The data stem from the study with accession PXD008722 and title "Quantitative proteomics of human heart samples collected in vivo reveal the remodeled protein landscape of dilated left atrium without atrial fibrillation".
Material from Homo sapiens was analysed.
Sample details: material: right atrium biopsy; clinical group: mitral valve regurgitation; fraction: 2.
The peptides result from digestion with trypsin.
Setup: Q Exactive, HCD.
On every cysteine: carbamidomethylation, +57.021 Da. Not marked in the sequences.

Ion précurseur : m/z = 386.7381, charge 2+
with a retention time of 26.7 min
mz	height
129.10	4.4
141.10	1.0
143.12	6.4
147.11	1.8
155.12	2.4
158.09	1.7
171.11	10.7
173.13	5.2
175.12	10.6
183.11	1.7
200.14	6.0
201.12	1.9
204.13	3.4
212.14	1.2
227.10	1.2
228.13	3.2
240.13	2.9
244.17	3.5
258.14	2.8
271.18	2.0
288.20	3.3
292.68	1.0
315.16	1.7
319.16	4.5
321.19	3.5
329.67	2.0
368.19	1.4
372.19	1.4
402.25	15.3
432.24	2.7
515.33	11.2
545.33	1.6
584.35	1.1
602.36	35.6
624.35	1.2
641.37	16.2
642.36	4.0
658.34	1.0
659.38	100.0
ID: LGSLNLR [99%]
Modified residues: none
Chemical formula: C33H61N11O10
Calculated monoisotopic mass: 771.4603 Da
Precursor mass error: +1.8 ppm
Intensity explained: 87%
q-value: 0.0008
Source protein: Dystrophin (DMD, P11532)
Taxon: Homo sapiens
Neutral mass: 771.462 Da
Stretches of unproven order: none
Ions assigned:
143.12  a2
158.09  y1-NH3
171.11  b2
173.13  internal SL-CO
175.12  y1
183.11  internal SL-H2O
200.14  internal LN-CO
201.12  internal SL
228.13  internal LN
240.13  b3-H2O
258.14  b3
271.18  y2-NH3
288.20  y2
292.68  y5-H2O++
315.16  internal SLN
321.19  y6-H2O++
372.19  internal GSLN
402.25  y3
515.33  y4
584.35  y5-H2O
602.36  y5
641.37  y6-H2O
659.38  y6